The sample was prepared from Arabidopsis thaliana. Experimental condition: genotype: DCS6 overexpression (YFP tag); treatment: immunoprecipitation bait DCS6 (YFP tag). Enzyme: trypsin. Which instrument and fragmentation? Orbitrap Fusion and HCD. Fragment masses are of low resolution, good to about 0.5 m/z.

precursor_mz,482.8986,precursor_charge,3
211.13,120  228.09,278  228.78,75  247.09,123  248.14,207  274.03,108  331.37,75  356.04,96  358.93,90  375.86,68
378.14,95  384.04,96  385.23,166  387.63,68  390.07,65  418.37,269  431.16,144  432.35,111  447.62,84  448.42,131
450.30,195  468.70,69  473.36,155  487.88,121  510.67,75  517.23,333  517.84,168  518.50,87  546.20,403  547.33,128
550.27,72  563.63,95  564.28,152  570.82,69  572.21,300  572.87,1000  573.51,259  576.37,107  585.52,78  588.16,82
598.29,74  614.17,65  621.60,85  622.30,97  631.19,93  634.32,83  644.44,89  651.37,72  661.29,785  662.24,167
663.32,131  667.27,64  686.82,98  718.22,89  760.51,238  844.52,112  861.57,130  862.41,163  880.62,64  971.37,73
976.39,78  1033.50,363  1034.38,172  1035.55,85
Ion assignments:
418.37 y3 +QDR
546.20 y4 +K
661.29 y5 +D
331.37 y5++
760.51 y6 +V
861.57 y7 +T
431.16 y7++
976.39 y8 +D
1033.50 y9 +G
517.23 y9++
631.19 y11++ +VQ
644.44 y5-NH3
547.33 y4 M+1
662.24 y5 M+1
1034.38 y9 M+1
Ranked matches: {"GEVQGDTVDKQDR": 0.99}
PTMs: none
Chemical formula: C57H95N19O25
Backbone bonds with an ion: 8 of 12
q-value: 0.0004
Neutral mass: 1445.674 Da
Peptide ends: one end was not made by the enzyme
Order not shown by the fragments: G1-E2, V3-Q4, Q11-R13